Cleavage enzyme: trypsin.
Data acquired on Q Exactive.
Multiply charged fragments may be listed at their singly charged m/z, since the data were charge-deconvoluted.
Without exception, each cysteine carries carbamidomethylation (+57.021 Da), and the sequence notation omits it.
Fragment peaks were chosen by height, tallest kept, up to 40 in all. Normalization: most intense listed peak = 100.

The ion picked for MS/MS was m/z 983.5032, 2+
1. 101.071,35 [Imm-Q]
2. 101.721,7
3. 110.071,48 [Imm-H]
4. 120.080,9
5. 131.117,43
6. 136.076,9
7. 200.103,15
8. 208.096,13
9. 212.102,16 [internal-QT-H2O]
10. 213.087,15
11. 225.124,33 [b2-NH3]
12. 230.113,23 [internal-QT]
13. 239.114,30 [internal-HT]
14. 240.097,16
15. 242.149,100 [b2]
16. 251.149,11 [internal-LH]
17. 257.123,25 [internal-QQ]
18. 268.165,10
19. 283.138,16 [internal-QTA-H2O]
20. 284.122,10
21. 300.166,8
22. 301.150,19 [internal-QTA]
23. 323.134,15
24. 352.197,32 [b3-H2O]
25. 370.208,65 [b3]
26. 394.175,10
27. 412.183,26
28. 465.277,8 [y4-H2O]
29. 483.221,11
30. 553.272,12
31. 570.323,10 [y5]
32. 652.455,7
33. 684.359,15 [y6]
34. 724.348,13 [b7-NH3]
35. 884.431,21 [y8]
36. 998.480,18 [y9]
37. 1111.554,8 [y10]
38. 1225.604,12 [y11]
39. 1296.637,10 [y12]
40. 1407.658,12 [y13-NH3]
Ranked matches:
  LQQTAQANLNAENSLHTL: 0.99
Modified residues: none
Molecular formula: C82H136N26O30
Mass error: +0.1 ppm
Cleavages seen: 9 of 17
Order not shown by the fragments: L1-Q2, T4-Q6, A11-E12, S14-L18